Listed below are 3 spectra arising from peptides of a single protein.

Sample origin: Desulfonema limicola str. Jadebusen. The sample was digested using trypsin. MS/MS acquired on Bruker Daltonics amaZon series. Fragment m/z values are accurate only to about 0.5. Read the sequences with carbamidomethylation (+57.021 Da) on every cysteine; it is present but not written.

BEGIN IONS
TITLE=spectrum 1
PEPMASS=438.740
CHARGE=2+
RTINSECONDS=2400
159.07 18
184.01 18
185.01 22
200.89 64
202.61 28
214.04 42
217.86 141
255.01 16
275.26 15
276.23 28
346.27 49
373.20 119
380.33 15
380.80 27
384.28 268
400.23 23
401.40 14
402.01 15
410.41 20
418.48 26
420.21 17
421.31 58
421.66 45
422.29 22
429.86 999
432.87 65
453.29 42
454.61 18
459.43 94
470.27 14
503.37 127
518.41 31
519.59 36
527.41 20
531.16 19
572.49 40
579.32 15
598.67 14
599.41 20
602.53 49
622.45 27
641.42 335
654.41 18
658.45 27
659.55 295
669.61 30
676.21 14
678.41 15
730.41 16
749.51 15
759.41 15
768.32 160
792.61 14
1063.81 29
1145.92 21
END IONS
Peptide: GCSILAGAK
Probability: 0.99
Other candidates: none
Peak identities:
- b2 or y2, 217.86
- y4, 346.27
- b4-H2O, 400.23
- b4, 418.48
- p-H2O(2+), 429.86
- y5, 459.43
- a5, 503.37
- y6, 572.49
- b6, 602.53
- b7-H2O, 641.42
- y7, 659.55

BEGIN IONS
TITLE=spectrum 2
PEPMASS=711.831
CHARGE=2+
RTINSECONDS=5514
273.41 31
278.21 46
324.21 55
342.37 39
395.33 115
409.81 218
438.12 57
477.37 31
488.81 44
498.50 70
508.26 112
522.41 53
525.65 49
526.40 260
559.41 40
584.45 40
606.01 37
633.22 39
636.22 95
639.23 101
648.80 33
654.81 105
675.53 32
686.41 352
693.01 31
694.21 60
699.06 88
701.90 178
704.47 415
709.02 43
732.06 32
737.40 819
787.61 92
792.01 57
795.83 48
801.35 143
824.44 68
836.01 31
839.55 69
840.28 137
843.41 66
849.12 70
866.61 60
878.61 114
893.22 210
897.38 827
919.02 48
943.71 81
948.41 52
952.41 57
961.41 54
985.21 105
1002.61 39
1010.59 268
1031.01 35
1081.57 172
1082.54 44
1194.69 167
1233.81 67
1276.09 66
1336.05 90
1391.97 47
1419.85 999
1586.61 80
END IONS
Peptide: EVIALCPSDCMK
Probability: 0.99
Other candidates: none
Peak identities:
- y2, 278.21
- b3-H2O, 324.21
- b3, 342.37
- b4-H2O, 395.33
- y3, 438.12
- a5, 498.50
- b5-H2O, 508.26
- b5, 526.40
- b6, 686.41
- y6, 737.40
- y7, 897.38
- y8, 1010.59
- y9, 1081.57
- y9 13C, 1082.54
- y10, 1194.69

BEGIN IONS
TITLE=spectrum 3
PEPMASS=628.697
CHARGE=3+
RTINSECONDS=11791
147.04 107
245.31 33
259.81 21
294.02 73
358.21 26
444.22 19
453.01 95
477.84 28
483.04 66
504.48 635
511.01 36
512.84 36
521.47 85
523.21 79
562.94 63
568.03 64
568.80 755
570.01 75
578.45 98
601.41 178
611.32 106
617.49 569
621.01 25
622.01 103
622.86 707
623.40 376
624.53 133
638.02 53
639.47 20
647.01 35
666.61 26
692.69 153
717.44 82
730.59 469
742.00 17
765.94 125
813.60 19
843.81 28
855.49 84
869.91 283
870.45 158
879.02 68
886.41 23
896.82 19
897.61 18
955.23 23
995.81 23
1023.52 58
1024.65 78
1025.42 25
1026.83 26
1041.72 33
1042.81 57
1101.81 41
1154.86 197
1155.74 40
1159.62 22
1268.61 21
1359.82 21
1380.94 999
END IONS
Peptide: APILDGAQMGSLLIPFIK
Probability: 0.99
Other candidates: none
Peak identities:
- y1, 147.04
- b10(2+), 477.84
- y4, 504.48
- b11(2+), 521.47
- b12-H2O(2+), 568.80
- y5, 617.49
- p-H2O(3+), 622.86
- y6, 730.59
- y7, 843.81
- b17(2+), 869.91
- b11-H2O, 1023.52
- b11-NH3, 1024.65
- b11, 1041.72
- y10-NH3, 1101.81
- b12, 1154.86
- b12 13C, 1155.74
- b14, 1380.94

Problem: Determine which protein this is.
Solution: Sulfite reductase, dissimilatory-type, subunit alpha (dsrA, A0A975GFS2).

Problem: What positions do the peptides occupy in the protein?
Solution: EVIALCPSDCMK (278-289), GCSILAGAK (323-331), APILDGAQMGSLLIPFIK (332-349).

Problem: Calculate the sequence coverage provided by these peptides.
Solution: Covered residues: 39/436 (9%).